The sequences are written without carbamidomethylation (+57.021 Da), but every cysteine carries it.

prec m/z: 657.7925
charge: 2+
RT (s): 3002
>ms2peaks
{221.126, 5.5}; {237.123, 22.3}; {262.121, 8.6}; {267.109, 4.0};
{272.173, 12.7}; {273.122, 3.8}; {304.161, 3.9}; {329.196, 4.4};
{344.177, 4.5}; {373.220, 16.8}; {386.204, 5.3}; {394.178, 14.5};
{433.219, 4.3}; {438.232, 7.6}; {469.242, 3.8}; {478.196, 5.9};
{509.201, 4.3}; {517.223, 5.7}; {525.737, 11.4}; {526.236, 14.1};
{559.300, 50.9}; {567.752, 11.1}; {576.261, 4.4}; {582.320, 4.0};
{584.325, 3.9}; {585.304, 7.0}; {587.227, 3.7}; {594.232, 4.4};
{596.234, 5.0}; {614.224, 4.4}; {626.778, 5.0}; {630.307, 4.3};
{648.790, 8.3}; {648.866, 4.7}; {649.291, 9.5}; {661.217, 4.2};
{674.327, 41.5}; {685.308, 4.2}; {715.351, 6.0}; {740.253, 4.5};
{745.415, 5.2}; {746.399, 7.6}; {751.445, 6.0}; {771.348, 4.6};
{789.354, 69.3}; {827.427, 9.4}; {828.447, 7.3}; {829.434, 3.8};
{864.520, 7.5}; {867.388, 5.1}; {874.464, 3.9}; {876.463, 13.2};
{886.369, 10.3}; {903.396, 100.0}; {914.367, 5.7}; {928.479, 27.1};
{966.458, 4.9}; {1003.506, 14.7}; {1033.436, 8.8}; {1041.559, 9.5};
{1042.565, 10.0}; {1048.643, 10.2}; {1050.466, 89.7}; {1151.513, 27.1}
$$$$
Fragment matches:
* 272.173 = y2
* 373.220 = y3
* 559.300 = y4
* 674.327 = y5
* 789.354 = y6
* 903.396 = y7
* 1050.466 = y8
* 525.737 = y8++
* 1151.513 = y9
* 576.261 = y9++
* 771.348 = y6-H2O
* 886.369 = y7-NH3
* 1033.436 = y8-NH3
* 517.223 = y8-NH3++
* 567.752 = y9-NH3++
* 394.178 = b3-H2O
* 509.201 = b4-NH3
* 237.123 = a2
* 648.790 = prec-H2O++
* 262.121 = internal FN
* 478.196 = internal TFND
* 526.236 = y8++ iso1
* 649.291 = prec-H2O++ iso1
Possible peptides: {"YTFNDDWTPR": "99%"}
Calculated mass: 1313.5677 Da; Error: +2.1 ppm; Bond coverage: 8 of 9; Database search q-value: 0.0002; Measured neutral mass: 1313.570 Da

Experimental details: Sample organism: Adineta vaga. Conditions of this sample: material: whole animal soluble protein extract. The proteins underwent trypsin digestion. Note that the instrument was timsTOF Pro.